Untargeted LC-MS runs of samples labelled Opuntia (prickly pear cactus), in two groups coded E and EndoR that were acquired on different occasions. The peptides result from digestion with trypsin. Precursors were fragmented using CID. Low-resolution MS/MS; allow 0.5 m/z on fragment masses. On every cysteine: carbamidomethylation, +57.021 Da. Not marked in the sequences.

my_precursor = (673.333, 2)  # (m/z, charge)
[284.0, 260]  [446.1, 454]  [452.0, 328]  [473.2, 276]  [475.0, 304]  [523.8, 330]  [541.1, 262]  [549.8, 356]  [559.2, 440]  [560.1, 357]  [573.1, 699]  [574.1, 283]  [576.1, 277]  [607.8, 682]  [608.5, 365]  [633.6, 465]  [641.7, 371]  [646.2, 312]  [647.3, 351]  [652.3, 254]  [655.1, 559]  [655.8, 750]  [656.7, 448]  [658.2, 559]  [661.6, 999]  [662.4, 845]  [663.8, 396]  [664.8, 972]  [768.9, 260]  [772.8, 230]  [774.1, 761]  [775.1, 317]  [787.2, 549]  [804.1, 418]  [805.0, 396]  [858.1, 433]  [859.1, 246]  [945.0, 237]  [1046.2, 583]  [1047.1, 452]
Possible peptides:
- EGATEAEVIEAAR	0.99
Modifications: none
Calculated mass: 1344.6521 Da
Intensity explained: 13%
Bonds covered: 3 of 12
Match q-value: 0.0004
Measured neutral mass: 1344.651 Da
Marked peaks: y6 658.2, y7 or b8 787.2, y4 446.1, y5 559.2, b6-H2O 541.1